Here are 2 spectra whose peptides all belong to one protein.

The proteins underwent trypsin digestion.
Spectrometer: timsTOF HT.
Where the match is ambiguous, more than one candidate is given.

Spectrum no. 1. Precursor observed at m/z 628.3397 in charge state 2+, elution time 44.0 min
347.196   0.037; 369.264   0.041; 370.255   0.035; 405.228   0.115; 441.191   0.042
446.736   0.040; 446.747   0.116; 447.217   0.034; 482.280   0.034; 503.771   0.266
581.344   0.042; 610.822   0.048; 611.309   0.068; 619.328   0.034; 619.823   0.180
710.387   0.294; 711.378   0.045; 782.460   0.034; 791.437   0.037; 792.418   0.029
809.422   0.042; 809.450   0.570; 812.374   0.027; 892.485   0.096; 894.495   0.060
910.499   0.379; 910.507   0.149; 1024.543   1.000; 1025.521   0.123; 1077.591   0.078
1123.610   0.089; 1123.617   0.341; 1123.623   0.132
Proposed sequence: VIRPDEVTNVN, confident
Peak labels:
| m/z | ion |
|---|---|
| 369.26 | b3+ |
| 405.23 | b7++ |
| 446.75 | b8-H2O++ |
| 447.22 | y4+ |
| 503.77 | b9-H2O++ |
| 581.34 | b5+ |
| 619.33 | parent-H2O++ |
| 619.82 | parent-NH3++ |
| 710.39 | b6+ |
| 791.44 | b7-H2O+ |
| 792.42 | b7-NH3+ |
| 809.45 | b7+ |
| 892.49 | b8-H2O+ |
| 910.50 | b8+ |
| 1024.54 | b9+ |
| 1123.61 | b10+ |

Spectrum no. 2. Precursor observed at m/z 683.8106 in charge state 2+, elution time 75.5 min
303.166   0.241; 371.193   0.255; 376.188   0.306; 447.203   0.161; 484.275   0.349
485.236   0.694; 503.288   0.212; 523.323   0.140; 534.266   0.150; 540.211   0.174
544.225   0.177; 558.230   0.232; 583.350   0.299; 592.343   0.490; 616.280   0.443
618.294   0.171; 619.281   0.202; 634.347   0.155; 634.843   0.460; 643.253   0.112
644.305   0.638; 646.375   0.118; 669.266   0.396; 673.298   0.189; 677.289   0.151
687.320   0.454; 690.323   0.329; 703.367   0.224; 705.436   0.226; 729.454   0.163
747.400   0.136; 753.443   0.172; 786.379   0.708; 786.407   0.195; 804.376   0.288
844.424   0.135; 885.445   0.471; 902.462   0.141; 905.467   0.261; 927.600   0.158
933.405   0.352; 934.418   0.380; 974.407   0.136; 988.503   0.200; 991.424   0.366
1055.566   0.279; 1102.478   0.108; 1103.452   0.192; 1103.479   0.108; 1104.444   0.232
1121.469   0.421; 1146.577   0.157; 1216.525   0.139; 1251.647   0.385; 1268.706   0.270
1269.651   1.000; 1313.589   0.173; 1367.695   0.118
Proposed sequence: FVEWGANEMGLN, confident
Peak labels:
| m/z | ion |
|---|---|
| 303.17 | y3+ |
| 376.19 | b3+ |
| 619.28 | b5+ |
| 677.29 | y6+ |
| 690.32 | b6+ |
| 804.38 | b7+ |
| 933.41 | b8+ |
| 974.41 | y9-NH3+ |
| 991.42 | y9+ |
| 1102.48 | y10-H2O+ |
| 1103.45 | b10-H2O+ |
| 1103.48 | y10-H2O+ isotope |
| 1104.44 | b10-NH3+ |
| 1121.47 | b10+ |
| 1216.53 | b11-H2O+ |

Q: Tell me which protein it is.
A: Phage protein (A0A6M4B7D8, Pseudomonas phage).

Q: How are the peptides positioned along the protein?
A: FVEWGANEMGLN (143-154), VIRPDEVTNVN (208-218).

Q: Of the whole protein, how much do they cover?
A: 8%, that is 23 of 287 residues.